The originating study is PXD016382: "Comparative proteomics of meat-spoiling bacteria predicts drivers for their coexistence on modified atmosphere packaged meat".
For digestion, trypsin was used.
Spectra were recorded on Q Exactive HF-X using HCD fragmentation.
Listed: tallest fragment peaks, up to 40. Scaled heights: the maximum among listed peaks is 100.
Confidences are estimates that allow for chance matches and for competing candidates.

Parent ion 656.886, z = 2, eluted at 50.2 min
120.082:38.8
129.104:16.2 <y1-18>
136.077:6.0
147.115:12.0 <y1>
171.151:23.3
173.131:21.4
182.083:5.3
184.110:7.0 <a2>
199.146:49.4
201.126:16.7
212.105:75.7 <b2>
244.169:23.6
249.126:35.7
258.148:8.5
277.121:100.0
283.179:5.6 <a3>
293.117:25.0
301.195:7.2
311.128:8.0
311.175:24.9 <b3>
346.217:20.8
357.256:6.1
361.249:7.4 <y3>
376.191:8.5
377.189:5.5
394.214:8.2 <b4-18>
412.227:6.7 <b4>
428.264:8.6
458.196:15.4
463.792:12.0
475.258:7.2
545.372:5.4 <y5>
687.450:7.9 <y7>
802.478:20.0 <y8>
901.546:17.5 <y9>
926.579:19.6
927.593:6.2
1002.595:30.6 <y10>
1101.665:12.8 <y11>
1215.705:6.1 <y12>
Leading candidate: PNVTVDAAALTLK
Estimated confidence: probable
Modifications: none
Molecular formula: C58H101N15O19
Neutral mass: 1311.757 Da